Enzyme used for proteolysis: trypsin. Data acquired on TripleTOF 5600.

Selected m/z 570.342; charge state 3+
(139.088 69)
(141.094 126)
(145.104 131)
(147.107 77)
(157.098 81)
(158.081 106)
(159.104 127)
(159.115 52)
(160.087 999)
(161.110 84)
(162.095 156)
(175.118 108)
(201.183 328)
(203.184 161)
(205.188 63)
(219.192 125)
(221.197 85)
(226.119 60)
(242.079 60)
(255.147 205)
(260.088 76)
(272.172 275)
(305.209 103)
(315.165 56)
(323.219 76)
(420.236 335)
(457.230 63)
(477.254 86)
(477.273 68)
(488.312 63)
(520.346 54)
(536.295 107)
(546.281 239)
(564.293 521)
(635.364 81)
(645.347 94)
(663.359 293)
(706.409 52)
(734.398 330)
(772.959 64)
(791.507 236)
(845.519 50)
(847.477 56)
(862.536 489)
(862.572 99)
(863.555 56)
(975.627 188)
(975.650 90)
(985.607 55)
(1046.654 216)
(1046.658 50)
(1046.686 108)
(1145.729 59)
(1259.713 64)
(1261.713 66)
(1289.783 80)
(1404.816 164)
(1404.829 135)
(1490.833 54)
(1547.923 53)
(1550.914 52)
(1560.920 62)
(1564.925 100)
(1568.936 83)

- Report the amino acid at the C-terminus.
  Arginine, i.e. R.

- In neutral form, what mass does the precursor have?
  1708.004 Da, calculated as (m/z − 1.00728) × 3.

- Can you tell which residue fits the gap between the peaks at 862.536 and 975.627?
  Gap 113.091: leucine or isoleucine (L/I), residue mass 113.084.

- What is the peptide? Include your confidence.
  (+304.21)-DGSVAIASK(+304.21)PR
Reliability: almost certain, 99%
Other possibilities: none close

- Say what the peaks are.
  175.12 y1, 255.15 y2-17, 272.17 y2, 315.17 internal-GSVA, 420.24 b1, 477.25 b2, 488.31 y6^2, 536.30 a3, 546.28 b3-18, 564.29 b3, 635.36 a4, 645.35 b4-18, 663.36 b4, 734.40 b5, 791.51 y4, 845.52 y5-17, 847.48 b6, 862.54 y5, 975.63 y6, 1046.66 y7, 1145.73 y8, 1289.78 y10

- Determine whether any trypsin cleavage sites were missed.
  No missed cleavages.

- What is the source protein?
  Succinyl-CoA:3-ketoacid coenzyme A transferase 1, mitochondrial (Oxct1, Q9D0K2), residues 177 to 187.